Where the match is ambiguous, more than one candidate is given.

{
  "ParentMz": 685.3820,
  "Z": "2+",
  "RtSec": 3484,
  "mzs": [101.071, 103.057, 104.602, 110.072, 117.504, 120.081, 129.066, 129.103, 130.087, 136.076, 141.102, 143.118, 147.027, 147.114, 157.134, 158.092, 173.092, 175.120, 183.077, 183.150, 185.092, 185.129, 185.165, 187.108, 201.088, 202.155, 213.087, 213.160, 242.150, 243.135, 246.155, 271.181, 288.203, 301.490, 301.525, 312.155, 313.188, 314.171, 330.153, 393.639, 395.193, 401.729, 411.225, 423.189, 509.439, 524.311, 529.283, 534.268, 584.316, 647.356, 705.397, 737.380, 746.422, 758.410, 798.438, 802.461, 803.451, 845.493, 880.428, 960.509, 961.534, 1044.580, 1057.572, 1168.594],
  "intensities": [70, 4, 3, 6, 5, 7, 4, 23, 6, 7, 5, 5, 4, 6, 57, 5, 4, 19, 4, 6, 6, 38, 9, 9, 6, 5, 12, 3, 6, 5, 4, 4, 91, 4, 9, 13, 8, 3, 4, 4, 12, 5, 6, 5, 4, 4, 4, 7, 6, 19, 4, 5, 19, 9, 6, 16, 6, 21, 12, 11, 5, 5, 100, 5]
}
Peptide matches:
1. ALQPDVVLMDIR [99%]
Modifications: none; Intensity explained: 70%; Cleavages seen: 9 of 11; From protein: Response regulator transcription factor (OGH68_06920, A0ABY6I2M4); Protein positions: 46-57; Taxon: Streptomyces peucetius; Residues whose order the peaks leave open: A1-L2, M9-D10
Peak labels: 101.07 Q immonium; 157.13 a2; 158.09 y1-NH3; 175.12 y1; 185.09 int PD-CO; 185.13 b2; 185.17 int VL-CO; 213.09 int PD; 213.16 int VL; 242.15 int LQ; 271.18 y2-NH3; 288.20 y2; 312.16 int PDV; 313.19 b3; 314.17 int DVV; 411.23 int PDVV; 524.31 int PDVVL; 529.28 y9(2+); 534.27 y4; 584.32 y10-H2O(2+); 647.36 y5; 705.40 b7-H2O; 746.42 y6; 845.49 y7; 960.51 y8; 1057.57 y9; 1168.59 y10-NH3

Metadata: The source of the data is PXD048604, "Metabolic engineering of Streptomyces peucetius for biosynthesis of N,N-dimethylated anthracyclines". organism=Streptomyces peucetius subsp. caesius. Enzyme: trypsin. Precursors were fragmented using HCD; instrument: Q Exactive HF.